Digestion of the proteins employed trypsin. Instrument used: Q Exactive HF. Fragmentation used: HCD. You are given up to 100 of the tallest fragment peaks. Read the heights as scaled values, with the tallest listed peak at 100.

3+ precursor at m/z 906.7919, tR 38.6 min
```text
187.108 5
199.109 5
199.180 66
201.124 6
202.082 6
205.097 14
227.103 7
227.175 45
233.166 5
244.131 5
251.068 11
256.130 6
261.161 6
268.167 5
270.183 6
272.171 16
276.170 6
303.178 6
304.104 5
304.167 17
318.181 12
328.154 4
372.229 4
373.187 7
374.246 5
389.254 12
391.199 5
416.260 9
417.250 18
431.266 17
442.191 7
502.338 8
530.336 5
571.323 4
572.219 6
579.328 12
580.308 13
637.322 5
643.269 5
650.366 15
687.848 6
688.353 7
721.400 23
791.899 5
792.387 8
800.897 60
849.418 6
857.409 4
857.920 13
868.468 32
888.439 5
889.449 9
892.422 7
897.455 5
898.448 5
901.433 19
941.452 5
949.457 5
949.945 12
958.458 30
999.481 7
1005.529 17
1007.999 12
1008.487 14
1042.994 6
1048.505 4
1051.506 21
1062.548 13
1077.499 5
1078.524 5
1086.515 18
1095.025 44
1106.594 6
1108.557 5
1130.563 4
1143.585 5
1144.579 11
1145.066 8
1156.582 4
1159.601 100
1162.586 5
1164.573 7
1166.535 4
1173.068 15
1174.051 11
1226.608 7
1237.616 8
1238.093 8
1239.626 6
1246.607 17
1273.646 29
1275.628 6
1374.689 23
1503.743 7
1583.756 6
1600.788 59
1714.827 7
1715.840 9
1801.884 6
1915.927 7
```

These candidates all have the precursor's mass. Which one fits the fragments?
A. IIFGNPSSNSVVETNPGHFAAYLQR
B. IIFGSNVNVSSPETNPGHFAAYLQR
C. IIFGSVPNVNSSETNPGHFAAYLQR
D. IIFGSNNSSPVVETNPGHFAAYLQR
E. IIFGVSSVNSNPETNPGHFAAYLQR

E

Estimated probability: 99%
Peak labels:
int VS: 187.11
int PE-28: 199.11
a2: 199.18
int NS: 202.08
int FG: 205.10
int PE: 227.10
b2: 227.18
int IF-28: 233.17
int GVS: 244.13
int IF: 261.16
y2: 303.18
int FGV: 304.17
int IFG: 318.18
b3: 374.25
int FGVS: 391.20
y3: 416.26
int IFGV: 417.25
b4: 431.27
int NPET: 442.19
a5: 502.34
b5: 530.34
y4: 579.33
y10^2: 580.31
y11^2: 637.32
y5: 650.37
y12^2: 687.85
y12^2 isotope: 688.35
y6: 721.40
y14-18^2: 791.90
y14-17^2: 792.39
y14^2: 800.90
y15-17^2: 849.42
y15^2: 857.92
y7: 868.47
y16-18^2: 892.42
y16^2: 901.43
y17-18^2: 949.46
y17-17^2: 949.95
y17^2: 958.46
b19^2: 999.48
y8: 1005.53
y18^2: 1008.00
y19-17^2: 1042.99
y19^2: 1051.51
y9: 1062.55
y20-17^2: 1086.52
y20^2: 1095.03
y10: 1159.60
y22-17^2: 1164.57
y22^2: 1173.07
y23-18^2: 1237.62
y23-17^2: 1238.09
y23^2: 1246.61
y11: 1273.65
y12: 1374.69
y13: 1503.74
y14-17: 1583.76
y14: 1600.79
y15: 1714.83
y15 isotope: 1715.84
y16: 1801.88
y17: 1915.93